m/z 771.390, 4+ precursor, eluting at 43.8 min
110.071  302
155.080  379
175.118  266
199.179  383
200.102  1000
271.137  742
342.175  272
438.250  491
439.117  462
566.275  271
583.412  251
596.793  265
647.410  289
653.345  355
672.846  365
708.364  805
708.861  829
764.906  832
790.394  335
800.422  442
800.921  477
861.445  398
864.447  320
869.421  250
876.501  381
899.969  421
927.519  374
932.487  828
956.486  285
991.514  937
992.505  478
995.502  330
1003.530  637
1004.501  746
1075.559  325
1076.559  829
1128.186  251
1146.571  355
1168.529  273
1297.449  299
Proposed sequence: GAAAQGQTQTVAAQAQALAAQAAAAAHAAQAHR isolated at M+1
Assignment confidence: less likely
Other possibilities: GAAAQGQTQTVAAQ[Deamidated]AQALAAQAAAAAHAAQAHR - less likely; GAAAQGQTQ[Deamidated]TVAAQAQALAAQAAAAAHAAQAHR - less likely; GAAAQGQ[Deamidated]TQTVAAQAQALAAQAAAAAHAAQAHR - less likely
Fragment annotation under the best match: 175.12 y1+ | 653.35 y6+ | 790.39 y7+ | 861.45 y8+ | 932.49 y9+ | 672.85 y14++ | 708.36 y15++ | 764.91 y16++ | 800.42 y17++ | 864.45 y18++ | 899.97 y19++ | 200.10 b3+ | 271.14 b4+ | 342.18 internal-AAAQ | 110.07 imm(H) | 708.86 y15++ isotope | 800.92 y17++ isotope

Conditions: The biological source of the sample is Homo sapiens. Proteins were cut into peptides with trypsin. MS/MS fragmentation: HCD.